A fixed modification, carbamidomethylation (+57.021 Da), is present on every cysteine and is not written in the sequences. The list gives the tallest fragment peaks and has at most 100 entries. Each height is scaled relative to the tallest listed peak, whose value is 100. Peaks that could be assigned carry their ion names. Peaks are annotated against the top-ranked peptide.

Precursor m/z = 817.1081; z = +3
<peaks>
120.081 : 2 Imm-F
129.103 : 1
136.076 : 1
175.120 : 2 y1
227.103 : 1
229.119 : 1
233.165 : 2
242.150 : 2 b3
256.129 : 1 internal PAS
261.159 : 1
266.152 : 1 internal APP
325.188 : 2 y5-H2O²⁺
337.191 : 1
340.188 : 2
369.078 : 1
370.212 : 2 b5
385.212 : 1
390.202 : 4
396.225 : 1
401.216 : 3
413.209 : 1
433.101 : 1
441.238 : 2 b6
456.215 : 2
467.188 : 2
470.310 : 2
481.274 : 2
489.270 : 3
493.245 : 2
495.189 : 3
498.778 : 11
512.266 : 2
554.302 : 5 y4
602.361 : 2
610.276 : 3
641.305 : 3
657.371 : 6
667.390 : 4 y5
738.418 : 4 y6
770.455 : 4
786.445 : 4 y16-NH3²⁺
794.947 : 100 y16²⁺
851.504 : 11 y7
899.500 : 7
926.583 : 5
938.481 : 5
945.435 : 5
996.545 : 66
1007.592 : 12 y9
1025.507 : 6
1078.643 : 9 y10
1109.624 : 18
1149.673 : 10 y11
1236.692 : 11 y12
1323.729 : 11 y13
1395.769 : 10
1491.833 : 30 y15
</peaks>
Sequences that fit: {"AGLGAAMAFAPPASSAAGVLALLHER": "99%"}
Mods: none | Formula: C109H177N31O31S | Precursor error: +3.1 ppm | Share of listed intensity explained: 54% | Bonds covered: 15 of 25 | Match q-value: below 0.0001 | Observed mass: 2448.302 Da | Stretches of unproven order: A1-L3, G4-A5, M7-A10, P12-A13, G18-V19, L23-E25

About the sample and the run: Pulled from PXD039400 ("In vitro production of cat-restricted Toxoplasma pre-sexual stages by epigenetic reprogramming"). The study's record names Homo sapiens and Toxoplasma gondii RH. Conditions of this sample: strain: RH AP2XII-1 mAID / AP2XI-2 mAID; material: infected human foreskin fibroblast cells; genotype: AP2XII-1 and AP2XI-2 conditional double knockdown (auxin-inducible degron); treatment: indole-3-acetic acid (AP2 depletion); time: 48 h; medium: DMEM with 10% fetal bovine serum. Digestion of the proteins employed trypsin. Run on Q Exactive HF.